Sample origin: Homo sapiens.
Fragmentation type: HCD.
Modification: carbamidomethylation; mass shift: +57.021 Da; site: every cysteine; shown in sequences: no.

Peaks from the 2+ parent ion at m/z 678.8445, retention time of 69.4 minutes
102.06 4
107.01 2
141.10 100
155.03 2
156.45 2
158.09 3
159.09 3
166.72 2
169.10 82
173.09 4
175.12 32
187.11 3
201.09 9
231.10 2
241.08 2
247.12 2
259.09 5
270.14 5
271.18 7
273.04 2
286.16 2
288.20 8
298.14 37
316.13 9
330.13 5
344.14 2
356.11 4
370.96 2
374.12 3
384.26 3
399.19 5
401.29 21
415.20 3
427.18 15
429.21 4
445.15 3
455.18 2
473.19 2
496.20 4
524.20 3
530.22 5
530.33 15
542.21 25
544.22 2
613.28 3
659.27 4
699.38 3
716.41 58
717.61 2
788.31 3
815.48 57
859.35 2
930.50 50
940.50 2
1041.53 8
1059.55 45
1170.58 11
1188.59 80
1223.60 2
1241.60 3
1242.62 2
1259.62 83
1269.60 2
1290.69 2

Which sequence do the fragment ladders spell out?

Given a precursor m/z of 678.8445 and a charge of 2+, the neutral mass equals 1355.674 Da.

The y series goes from the C-terminus, and its starting value is water plus a proton (19.018):
y1 175.12: +156.10 = R
y2 288.20: +113.08 = L/I
y3 401.29: +113.09 = L/I
y4 530.33: +129.04 = E
y5 716.41: +186.08 = W
y6 815.48: +99.07 = V
y7 930.50: +115.02 = D
y8 1059.55: +129.05 = E
y9 1188.59: +129.04 = E
y10 1259.62: +71.03 = A
Final y -> MH+: 97.06 = P

b ladder from the N-terminus, baseline proton = 1.007:
b2 169.10: +168.09 = maybe A + P; order not shown
b3 298.14: +129.04 = E
b4 427.18: +129.04 = E
b5 542.21: +115.03 = D

Matched peptide: PAEEDVWEILR. Calculated mass: 1355.672 Da. The masses do not tell L from I, so that choice is not read from the ladders.

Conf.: almost certain, 99%
Ion assignments:
ion	m/z
a2	141.10
y10	1259.62
b2	169.10
y9	1188.59
y5	716.41
y6	815.48
y7	930.50
y8	1059.55
b3	298.14
y1	175.12
b5	542.21
y3	401.29
y4	530.33
b4	427.18
y9-H2O	1170.58
AE internal	201.09
WE internal	316.13
y2	288.20
y8-H2O	1041.53
y2-NH3	271.18
a3	270.14
AEE internal	330.13
EDVW internal	530.22
a4	399.19
EE internal	259.09
EED-H2O internal	356.11
imm(E)	102.06
WEI internal	429.21
AE-CO internal	173.09
VWE internal	415.20
imm(W)	159.09
y3-NH3	384.26
EED internal	374.12
AEED internal	445.15
y5-NH3	699.38
y1-NH3	158.09
b5-H2O	524.20
EE-CO internal	231.10
EEDV internal	473.19
VW internal	286.16
EE-H2O internal	241.08
EDV internal	344.14